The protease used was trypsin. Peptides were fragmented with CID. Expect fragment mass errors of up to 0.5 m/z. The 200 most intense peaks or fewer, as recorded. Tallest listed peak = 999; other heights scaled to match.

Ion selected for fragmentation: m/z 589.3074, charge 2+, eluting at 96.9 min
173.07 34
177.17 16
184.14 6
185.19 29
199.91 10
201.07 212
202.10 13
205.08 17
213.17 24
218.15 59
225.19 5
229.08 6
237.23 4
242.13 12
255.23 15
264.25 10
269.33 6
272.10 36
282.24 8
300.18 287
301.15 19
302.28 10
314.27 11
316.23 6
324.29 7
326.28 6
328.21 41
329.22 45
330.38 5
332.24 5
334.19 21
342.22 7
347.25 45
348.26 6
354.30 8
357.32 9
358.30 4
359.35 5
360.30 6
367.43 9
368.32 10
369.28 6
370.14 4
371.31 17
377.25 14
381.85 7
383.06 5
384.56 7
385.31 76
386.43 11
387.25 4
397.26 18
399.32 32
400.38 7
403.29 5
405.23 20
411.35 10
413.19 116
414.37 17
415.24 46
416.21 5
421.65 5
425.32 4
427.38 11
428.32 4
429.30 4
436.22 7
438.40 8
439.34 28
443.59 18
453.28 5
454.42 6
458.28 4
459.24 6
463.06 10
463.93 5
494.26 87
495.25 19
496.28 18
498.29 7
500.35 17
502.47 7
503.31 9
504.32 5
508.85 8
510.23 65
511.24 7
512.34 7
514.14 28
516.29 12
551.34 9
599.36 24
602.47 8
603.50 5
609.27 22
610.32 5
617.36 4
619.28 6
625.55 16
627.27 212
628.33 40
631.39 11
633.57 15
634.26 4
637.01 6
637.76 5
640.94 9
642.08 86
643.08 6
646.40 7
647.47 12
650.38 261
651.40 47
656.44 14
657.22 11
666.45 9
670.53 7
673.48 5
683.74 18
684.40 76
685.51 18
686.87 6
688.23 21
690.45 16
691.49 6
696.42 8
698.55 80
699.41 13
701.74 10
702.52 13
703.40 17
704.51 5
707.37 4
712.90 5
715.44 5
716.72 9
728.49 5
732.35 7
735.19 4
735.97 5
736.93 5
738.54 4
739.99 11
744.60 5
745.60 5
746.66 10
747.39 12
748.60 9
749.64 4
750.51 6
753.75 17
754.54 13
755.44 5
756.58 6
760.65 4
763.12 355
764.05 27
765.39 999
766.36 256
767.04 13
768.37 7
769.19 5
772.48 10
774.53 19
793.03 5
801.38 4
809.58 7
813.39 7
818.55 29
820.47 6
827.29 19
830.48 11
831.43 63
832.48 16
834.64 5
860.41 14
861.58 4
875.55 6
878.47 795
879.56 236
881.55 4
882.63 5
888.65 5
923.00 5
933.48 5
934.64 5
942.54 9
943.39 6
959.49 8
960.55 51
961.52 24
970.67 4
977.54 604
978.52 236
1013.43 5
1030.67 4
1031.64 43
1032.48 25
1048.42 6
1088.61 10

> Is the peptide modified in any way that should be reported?
Nope.

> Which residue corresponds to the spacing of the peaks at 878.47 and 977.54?
Measured gap 99.07 versus residue mass 99.07: a match to valine (V).

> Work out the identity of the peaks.
a2 173.07; b2 201.07; y2 218.15; a3 272.10; b3 300.18; y3-H2O 329.22; y3 347.25; a4 385.31; b4 413.19; b4 13C 414.37; y4 494.26; y4 13C 495.25; b5-H2O 510.23; b5-H2O 13C 511.24; a6 599.36; b6-H2O 609.27; b6-H2O 13C 610.32; b6 627.27; b6 13C 628.33; y6 650.38; y6 13C 651.40; b7 684.40; b7 13C 685.51; y7 765.39; y7 13C 766.36; b8 831.43; b8 13C 832.48; y8 878.47; y8 13C 879.56; y9 977.54; y9 13C 978.52; b10 1031.64; b10 13C 1032.48

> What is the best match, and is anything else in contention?
AEVIDVGFEAK
Match confidence: 0.99
Alternative assignments: nothing close

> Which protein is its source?
Protein dehydratase (B9G79_14660, A0A1Z3NB62, Bdellovibrio bacteriovorus), residues 2 to 12.